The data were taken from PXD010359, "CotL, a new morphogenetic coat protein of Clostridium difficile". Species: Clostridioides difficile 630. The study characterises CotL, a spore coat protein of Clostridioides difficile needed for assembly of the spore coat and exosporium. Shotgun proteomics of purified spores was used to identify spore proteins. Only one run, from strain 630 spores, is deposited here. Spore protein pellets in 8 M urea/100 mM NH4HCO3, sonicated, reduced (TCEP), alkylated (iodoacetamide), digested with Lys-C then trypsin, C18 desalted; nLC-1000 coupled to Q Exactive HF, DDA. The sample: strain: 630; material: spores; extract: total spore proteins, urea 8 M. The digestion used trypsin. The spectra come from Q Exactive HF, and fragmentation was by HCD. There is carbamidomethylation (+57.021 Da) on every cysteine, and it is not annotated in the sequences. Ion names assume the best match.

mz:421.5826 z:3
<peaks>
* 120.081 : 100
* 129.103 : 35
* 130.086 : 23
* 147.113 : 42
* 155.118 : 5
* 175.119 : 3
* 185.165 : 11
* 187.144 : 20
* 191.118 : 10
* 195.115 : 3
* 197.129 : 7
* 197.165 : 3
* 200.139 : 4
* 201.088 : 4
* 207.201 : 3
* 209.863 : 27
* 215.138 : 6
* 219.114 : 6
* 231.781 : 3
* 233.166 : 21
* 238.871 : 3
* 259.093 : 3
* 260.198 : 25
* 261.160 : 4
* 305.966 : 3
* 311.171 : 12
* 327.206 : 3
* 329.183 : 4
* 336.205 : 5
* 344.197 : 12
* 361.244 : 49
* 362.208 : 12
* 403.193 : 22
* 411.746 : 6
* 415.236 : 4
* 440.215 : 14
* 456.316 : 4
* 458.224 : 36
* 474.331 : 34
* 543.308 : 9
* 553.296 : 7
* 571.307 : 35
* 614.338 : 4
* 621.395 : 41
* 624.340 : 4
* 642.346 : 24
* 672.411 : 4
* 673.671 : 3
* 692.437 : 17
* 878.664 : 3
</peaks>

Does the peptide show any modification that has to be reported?
Modifications to report: none.

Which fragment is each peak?
  147.113 y1
  260.198 y2
  361.244 y3
  474.331 y4
  621.395 y5
  692.437 y6
  200.139 b2
  329.183 b3
  458.224 b4
  571.307 b5
  642.346 b6
  129.103 y1-18
  130.086 y1-17
  456.316 y4-18
  311.171 b3-18
  440.215 b4-18
  553.296 b5-18
  624.340 b6-18
  187.144 internal IT-28
  191.118 internal AF-28
  197.129 internal IT-18
  201.088 internal AE
  215.138 internal IT
  219.114 internal AF
  233.166 internal FI-28
  259.093 internal EE
  261.160 internal FI
  344.197 internal FIT-18
  362.208 internal FIT
  120.081 imm(F)

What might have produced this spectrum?
KAEELAFITIK
Certainty: 0.99